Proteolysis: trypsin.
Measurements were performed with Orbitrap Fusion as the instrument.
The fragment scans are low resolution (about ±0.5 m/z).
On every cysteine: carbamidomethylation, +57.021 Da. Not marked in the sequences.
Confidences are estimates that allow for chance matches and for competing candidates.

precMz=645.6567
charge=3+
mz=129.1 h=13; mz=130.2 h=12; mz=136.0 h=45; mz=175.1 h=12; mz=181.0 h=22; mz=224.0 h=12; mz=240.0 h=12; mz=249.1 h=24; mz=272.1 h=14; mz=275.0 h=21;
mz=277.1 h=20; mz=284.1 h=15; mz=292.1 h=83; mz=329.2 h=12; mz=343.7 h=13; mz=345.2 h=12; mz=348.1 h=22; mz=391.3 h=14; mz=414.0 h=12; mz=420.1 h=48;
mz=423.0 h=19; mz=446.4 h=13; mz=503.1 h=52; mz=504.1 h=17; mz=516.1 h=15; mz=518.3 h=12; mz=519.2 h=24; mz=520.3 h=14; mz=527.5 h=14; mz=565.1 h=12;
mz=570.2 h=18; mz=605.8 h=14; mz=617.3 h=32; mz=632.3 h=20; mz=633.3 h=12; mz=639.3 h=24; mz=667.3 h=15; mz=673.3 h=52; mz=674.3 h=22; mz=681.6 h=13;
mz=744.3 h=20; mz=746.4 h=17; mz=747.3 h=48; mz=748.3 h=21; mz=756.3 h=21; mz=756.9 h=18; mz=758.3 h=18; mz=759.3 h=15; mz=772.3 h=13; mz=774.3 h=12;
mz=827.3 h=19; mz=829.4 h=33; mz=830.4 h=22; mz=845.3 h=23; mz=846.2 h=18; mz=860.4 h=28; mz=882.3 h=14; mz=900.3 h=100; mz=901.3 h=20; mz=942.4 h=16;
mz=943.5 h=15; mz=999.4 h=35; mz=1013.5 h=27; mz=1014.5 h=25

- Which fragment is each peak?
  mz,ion
175.1,a2
420.1,y4
519.2,y5
632.3,y6
673.3,b6
674.3,b6 13C
746.4,y14^2+ or a7
747.3,y7
748.3,y7 13C
758.3,b14^2+
774.3,b7
827.3,b8-H2O
845.3,b8
860.4,y8

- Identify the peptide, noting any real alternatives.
  SDNKIDTATEIDIVSGEK
Match probability: 99%

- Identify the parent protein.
  Peptidase-like (Tery_1461, Q115S3), residues 107 to 124.

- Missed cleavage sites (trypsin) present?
  Cleavage was missed after K4, for a total of 1.